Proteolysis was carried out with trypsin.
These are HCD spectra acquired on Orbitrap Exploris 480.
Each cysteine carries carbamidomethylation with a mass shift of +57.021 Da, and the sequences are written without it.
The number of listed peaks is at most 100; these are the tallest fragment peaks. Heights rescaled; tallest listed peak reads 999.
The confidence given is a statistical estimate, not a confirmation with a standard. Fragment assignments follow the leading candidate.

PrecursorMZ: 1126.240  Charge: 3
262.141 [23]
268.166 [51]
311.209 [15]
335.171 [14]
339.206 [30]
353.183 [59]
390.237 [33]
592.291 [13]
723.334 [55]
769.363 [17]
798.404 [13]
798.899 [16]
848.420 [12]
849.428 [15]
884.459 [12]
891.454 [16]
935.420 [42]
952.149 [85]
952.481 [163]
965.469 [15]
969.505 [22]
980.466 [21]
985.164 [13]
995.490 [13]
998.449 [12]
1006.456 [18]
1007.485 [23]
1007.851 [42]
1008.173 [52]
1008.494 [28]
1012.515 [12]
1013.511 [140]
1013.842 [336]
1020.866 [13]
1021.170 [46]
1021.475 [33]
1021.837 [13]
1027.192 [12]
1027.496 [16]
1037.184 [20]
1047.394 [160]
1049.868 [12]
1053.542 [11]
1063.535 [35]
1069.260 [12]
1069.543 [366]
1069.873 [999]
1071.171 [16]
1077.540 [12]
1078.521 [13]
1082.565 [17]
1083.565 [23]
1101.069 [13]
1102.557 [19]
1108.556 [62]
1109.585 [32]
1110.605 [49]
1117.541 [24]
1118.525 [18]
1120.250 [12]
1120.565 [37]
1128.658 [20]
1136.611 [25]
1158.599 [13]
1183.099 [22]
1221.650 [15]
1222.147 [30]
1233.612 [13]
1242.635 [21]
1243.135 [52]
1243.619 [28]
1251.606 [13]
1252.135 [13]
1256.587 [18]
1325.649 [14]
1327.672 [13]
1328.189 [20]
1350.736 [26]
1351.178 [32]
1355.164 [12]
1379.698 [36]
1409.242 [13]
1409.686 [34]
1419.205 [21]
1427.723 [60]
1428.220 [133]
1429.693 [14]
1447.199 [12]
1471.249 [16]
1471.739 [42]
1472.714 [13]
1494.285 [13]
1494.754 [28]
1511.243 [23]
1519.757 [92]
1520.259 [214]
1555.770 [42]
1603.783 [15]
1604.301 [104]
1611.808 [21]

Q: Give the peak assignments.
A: {"y2": 262.14, "y3": 390.24, "y5": 592.29, "y6": 723.33, "y8": 935.42, "y9": 1006.46, "y16": 1611.81, "y17^2": 884.46, "y19^2": 969.51, "y21^2": 1082.57, "y23^2": 1183.10, "y24^2": 1251.61, "y28^2": 1427.72, "y29^2": 1471.25, "y30^2": 1519.76, "y31^3": 1037.18, "y32^2": 1603.78, "y32^3": 1069.54, "y33^3": 1102.56, "b3": 268.17, "b4": 339.21, "b11": 1012.52, "b26^2": 1221.65, "b28^2": 1327.67, "y22-NH3^2": 1117.54, "y24-H2O^2": 1242.64, "y24-NH3^2": 1243.14, "y28-NH3^2": 1419.21, "y30-NH3^2": 1511.24, "b12-H2O": 1108.56, "b30-NH3^2": 1428.22, "a4": 311.21, "precursor-H2O^3": 1120.25, "precursor-NH3^3": 1120.57, "int(PAPS)": 353.18, "y32^3+i": 1069.87, "b26^2+i": 1222.15, "y29^2+i": 1471.74, "y30^2+i": 1520.26}

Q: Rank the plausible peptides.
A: AVPAPSPGPTHNSPELGRPPAAGVLAPDMSDKDK
Match probability: 99%
Runners-up: none close